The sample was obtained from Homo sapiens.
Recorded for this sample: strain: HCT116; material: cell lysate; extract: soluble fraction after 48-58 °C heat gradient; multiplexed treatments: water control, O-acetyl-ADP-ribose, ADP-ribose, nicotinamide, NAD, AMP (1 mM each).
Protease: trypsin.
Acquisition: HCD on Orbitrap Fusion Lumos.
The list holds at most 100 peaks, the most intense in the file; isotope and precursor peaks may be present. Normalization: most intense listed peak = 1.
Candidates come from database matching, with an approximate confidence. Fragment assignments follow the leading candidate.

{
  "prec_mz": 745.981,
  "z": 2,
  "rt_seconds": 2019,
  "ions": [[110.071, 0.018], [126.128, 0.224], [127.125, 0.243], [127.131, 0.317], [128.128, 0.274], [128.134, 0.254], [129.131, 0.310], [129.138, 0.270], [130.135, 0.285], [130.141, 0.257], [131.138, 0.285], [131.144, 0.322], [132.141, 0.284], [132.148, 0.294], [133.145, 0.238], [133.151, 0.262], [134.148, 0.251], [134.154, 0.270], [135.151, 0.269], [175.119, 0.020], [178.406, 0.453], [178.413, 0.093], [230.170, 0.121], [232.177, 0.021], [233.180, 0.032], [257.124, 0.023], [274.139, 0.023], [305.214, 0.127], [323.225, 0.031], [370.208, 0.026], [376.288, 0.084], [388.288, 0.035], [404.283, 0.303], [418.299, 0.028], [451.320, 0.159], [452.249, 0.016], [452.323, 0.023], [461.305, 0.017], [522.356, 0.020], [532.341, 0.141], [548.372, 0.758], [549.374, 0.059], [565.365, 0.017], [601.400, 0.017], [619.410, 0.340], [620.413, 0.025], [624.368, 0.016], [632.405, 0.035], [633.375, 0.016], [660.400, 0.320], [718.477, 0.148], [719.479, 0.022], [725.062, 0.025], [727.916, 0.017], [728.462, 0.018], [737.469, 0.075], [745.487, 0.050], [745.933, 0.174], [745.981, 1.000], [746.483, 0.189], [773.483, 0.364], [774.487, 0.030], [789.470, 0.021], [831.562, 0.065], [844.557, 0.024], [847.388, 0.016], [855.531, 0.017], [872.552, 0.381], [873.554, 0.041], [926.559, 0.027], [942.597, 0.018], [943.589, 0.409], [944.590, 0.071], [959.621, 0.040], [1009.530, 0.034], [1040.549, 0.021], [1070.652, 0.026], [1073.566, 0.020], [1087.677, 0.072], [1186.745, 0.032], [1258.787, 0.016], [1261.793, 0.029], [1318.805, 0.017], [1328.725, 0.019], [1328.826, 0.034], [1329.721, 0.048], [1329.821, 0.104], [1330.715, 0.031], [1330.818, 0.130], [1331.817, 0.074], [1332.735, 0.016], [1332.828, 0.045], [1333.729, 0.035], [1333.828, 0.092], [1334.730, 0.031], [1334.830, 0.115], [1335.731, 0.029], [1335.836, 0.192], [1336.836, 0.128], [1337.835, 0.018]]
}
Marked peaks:
* 451.320 = y1 +K[+304.2071]
* 548.372 = y2 +P
* 619.410 = y3 +A
* 718.477 = y4 +V
* 831.562 = y5 +I
* 959.621 = y6 +Q
* 1087.677 = y7 +Q
* 404.283 = b1 +[+304.2071]-V
* 532.341 = b2 +Q
* 660.400 = b3 +Q
* 773.483 = b4 +I
* 872.552 = b5 +V
* 943.589 = b6 +A
* 601.400 = y3-H2O
* 942.597 = y6-NH3
* 1070.652 = y7-NH3
* 855.531 = b5-NH3
* 926.559 = b6-NH3
* 376.288 = a1
* 632.405 = a3
* 745.487 = a4
* 844.557 = a5
* 737.469 = p-NH3(2+)
* 745.981 = p(2+)
* 257.124 = QQ internal
* 370.208 = QQI internal
* 305.214 = intact tag
* 126.128 = reporter ion
* 127.125 = reporter ion
* 127.131 = reporter ion
* 128.128 = reporter ion
* 128.134 = reporter ion
* 129.131 = reporter ion
* 129.138 = reporter ion
* 130.135 = reporter ion
* 130.141 = reporter ion
* 131.138 = reporter ion
* 131.144 = reporter ion
* 132.141 = reporter ion
* 132.148 = reporter ion
* 133.145 = reporter ion
* 133.151 = reporter ion
* 134.148 = reporter ion
* 134.154 = reporter ion
* 135.151 = reporter ion
* 452.323 = y1+i
* 549.374 = y2+i
* 620.413 = y3+i
* 719.479 = y4+i
* 746.483 = p(2+)+i
* 774.487 = b4+i
* 873.554 = b5+i
* 944.590 = b6+i
Interpretation: [+304.2071]-VQQIVAPK[+304.2071], 0.99
Mods: a TMTpro tag on the N-terminus and a TMTpro tag on K8
Elemental formula: C56[13C]14H121N13[15N]4O17
Intensity explained: 80%
Cleavages seen: 7 of 7
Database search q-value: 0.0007
Organism: Homo sapiens
Termini: one end was not made by the enzyme
Residues whose order the peaks leave open: none